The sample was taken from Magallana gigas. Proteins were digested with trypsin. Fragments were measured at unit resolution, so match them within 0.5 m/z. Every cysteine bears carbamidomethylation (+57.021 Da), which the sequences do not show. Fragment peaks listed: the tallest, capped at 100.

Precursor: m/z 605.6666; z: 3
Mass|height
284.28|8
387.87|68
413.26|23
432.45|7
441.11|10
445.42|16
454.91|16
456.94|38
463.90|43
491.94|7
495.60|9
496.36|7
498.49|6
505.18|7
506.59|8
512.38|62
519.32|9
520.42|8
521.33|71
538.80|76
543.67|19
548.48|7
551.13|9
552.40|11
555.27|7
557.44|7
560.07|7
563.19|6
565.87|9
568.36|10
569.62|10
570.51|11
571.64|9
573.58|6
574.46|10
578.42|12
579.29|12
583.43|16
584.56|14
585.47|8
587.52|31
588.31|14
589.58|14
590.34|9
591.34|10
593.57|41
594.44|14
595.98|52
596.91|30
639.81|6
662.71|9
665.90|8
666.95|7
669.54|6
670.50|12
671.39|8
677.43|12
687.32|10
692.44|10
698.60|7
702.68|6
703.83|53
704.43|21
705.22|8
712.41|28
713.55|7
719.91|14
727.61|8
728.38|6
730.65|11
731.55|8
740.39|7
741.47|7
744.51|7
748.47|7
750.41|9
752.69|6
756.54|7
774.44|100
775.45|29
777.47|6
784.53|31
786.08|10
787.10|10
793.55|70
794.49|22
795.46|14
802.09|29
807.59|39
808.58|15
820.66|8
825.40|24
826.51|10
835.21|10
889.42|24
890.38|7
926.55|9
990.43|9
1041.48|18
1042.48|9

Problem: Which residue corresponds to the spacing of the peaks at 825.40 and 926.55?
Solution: Peak-to-peak difference 101.15; matches threonine (T), residue mass 101.05.

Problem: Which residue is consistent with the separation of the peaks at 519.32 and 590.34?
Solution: Difference 71.02, in line with alanine (A) (residue mass 71.04).

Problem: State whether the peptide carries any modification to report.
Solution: No, none.

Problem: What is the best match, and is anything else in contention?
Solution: RILEAELTDPSASAITK
P(correct): 99%

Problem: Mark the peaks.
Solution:
ion	m/z
y(8)(2+)	387.87
b(7)(2+)	413.26
y(9)(2+)	445.42
b(8)-18(2+)	454.91
b(8)(2+)	463.90
b(4)	512.38
y(5)	519.32
b(9)(2+)	521.33
y(11)(2+)	552.40
b(5)	583.43
y(6)	590.34
y(7)	677.43
b(13)(2+)	692.44
b(6)	712.41
b(6) M+1	713.55
y(8)	774.44
y(8) M+1	775.45
b(15)(2+)	784.53
b(7)	825.40
b(7) M+1	826.51
b(16)(2+)	835.21
y(9)	889.42
y(9) M+1	890.38
b(8)	926.55
y(10)	990.43
b(9)	1041.48
b(9) M+1	1042.48

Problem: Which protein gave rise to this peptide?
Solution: Uncharacterized protein (A0A8W8ISU9), residues 167 to 183; the same sequence is also encoded elsewhere (other genes: 1).